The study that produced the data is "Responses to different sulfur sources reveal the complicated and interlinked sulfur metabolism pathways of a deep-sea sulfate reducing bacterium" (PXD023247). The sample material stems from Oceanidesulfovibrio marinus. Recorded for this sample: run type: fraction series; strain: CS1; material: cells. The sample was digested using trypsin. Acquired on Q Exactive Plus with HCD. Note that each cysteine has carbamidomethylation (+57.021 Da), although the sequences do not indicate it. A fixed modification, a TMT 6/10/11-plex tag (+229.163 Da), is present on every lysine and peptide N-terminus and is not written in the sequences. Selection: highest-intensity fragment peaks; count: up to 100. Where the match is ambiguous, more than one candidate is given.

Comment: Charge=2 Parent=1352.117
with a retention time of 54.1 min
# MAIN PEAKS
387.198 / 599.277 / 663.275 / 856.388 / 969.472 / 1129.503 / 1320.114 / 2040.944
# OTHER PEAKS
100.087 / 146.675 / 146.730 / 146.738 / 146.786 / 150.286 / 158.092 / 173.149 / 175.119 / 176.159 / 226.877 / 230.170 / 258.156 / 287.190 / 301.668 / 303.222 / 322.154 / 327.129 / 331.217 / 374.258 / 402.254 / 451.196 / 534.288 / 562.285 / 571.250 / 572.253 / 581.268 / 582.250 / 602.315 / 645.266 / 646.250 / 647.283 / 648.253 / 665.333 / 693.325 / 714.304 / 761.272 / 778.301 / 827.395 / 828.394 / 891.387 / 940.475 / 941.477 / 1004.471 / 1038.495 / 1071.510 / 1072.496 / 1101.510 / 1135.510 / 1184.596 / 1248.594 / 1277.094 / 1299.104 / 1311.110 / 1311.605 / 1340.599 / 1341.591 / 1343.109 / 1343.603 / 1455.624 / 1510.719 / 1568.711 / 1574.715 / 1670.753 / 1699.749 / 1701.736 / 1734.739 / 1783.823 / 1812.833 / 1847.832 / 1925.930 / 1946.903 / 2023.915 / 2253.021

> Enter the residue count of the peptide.
Residues: 20.

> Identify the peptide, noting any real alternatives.
  TACMYICPNDLMILDPDEM(ox)R - confident, 99%

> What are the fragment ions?
158.092 -> y1-NH3 | 175.119 -> y1 | 230.170 -> whole tag | 258.156 -> y2-CH4SO | 303.222 -> a1 | 322.154 -> y2 | 327.129 -> int PND | 331.217 -> b1 | 374.258 -> a2 | 387.198 -> y3-CH4SO | 402.254 -> b2 | 451.196 -> y3 | 534.288 -> a3 | 562.285 -> b3 | 571.250 -> int PNDLM | 599.277 -> y5-CH4SO | 645.266 -> y5-H2O | 646.250 -> y5-NH3 | 663.275 -> y5 | 665.333 -> a4 | 693.325 -> b4 | 714.304 -> y6-CH4SO | 761.272 -> y6-NH3 | 778.301 -> y6 | 828.394 -> a5 | 856.388 -> b5 | 891.387 -> y7 | 940.475 -> y8-CH4SO | 941.477 -> a6 | 969.472 -> b6 | 1004.471 -> y8 | 1071.510 -> y9-CH4SO | 1101.510 -> a7 | 1129.503 -> b7 | 1135.510 -> y9 | 1184.596 -> y10-CH4SO | 1248.594 -> y10 | 1320.114 -> parent-CH4SO++ | 1340.599 -> b9 | 1341.591 -> b9 iso1 | 1343.109 -> parent-H2O++ | 1343.603 -> parent-NH3++ | 1455.624 -> b10 | 1510.719 -> y13-CH4SO | 1568.711 -> b11 | 1574.715 -> y13 | 1670.753 -> y14-CH4SO | 1699.749 -> b12 | 1734.739 -> y14 | 1783.823 -> y15-CH4SO | 1812.833 -> b13 | 1847.832 -> y15 | 1925.930 -> b14 | 1946.903 -> y16-CH4SO | 2023.915 -> b15-NH3 | 2040.944 -> b15 | 2253.021 -> b17